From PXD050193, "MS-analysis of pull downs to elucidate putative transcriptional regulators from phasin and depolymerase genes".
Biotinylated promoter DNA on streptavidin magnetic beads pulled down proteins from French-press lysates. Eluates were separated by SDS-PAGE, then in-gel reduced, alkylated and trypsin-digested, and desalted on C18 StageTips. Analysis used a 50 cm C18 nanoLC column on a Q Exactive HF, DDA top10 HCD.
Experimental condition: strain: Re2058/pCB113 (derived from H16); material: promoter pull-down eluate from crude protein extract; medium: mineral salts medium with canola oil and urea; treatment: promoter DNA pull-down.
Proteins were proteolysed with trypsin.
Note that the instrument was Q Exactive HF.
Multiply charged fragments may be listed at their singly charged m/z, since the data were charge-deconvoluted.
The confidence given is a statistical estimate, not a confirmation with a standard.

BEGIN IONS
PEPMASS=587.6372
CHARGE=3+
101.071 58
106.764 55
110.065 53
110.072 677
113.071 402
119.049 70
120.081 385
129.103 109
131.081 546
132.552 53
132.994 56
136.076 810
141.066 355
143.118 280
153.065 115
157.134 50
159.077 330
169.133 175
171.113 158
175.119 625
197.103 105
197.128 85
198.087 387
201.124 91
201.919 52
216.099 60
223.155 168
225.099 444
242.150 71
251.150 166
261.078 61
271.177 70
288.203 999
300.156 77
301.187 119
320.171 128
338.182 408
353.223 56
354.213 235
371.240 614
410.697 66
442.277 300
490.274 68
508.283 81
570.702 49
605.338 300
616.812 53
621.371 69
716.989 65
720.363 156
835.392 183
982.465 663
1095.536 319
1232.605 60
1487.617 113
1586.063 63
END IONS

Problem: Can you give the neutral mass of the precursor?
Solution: With 1.00728 as the proton mass, (m/z − 1.00728) × 3 = 1759.890 Da.

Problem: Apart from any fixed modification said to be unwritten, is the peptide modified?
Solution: No.

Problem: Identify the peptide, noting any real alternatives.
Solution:
  GTGLISHIFDDYAPVR (firm)

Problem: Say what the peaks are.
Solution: 110.072 [H immonium], 120.081 [F immonium], 131.081 [a2], 136.076 [Y immonium], 141.066 [b2-18], 143.118 [internal-GL-28], 159.077 [b2], 169.133 [internal-PV-28], 171.113 [internal-GL], 175.119 [y1], 197.103 [internal-SH-28], 197.128 [internal-PV], 198.087 [b3-18], 201.124 [internal-IS], 216.099 [b3], 223.155 [internal-HI-28], 225.099 [internal-SH], 251.150 [internal-HI], 320.171 [internal-ISH-18], 338.182 [internal-ISH], 354.213 [y3-17], 371.240 [y3], 442.277 [y4], 605.338 [y5], 616.812 [y10^2], 720.363 [y6], 835.392 [y7], 982.465 [y8], 1095.536 [y9], 1232.605 [y10]

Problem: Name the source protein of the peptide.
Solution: Large ribosomal subunit assembly factor BipA (typA, Q0K9D1), residues 462 to 477.